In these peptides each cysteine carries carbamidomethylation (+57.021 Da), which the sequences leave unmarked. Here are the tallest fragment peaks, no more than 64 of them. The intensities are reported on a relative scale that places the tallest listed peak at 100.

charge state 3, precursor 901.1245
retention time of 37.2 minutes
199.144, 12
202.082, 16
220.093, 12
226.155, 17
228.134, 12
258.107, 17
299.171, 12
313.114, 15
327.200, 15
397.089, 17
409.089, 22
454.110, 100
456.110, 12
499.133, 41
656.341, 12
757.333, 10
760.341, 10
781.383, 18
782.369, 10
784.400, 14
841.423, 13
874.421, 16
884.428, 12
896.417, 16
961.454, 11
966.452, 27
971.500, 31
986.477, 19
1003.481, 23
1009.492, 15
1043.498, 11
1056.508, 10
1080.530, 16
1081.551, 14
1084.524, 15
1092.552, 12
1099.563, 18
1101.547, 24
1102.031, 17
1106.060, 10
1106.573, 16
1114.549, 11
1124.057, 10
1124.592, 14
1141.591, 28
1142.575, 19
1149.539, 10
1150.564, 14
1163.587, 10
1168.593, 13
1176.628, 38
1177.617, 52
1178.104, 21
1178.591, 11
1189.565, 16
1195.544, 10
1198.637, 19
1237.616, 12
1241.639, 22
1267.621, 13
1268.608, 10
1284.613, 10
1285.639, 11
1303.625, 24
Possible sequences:
  VVQEGEDKTIVSLNWSRPTAAAEGSG - 0.99
Elemental formula: C115H185N33O42 | Error: +6.0 ppm | Cleavages seen: 14 of 25 | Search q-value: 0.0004 | Organism: Toxoplasma gondii | Order taken from the database: E4-D7, K8-T9, S16-R17, P18-A20, A22-E23, G24-G26
Labelled peaks:
199.144  b2
202.082  y3-H2O
220.093  y3
258.107  int AEG
327.200  b3
757.333  b7
760.341  y9
841.423  b15-NH3++
971.500  b17++
986.477  b9
1003.481  y11
1081.551  b10-H2O
1099.563  b10
1106.060  b20++
1114.549  y22-H2O++
1141.591  b21++
1168.593  b22-NH3++
1189.565  y12
1198.637  b11
1241.639  b23++
1285.639  b12
1303.625  y13

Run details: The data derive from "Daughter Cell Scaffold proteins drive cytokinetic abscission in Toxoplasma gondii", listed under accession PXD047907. Taxon: Toxoplasma gondii GT1. The study characterises Daughter Cell Scaffold proteins (DCS1, DCS2, PP2A-B2/DCS3) needed for cytokinetic abscission in Toxoplasma gondii tachyzoites. HA-tagged auxin-degradable strains and the parental Tir1 strain were used in anti-HA co-immunoprecipitations, with input and bound fractions analysed by mass spectrometry to find interacting partners. Recorded for this sample: material: tachyzoites. Digestion was done with trypsin. The experiment used Q Exactive as its mass spectrometer.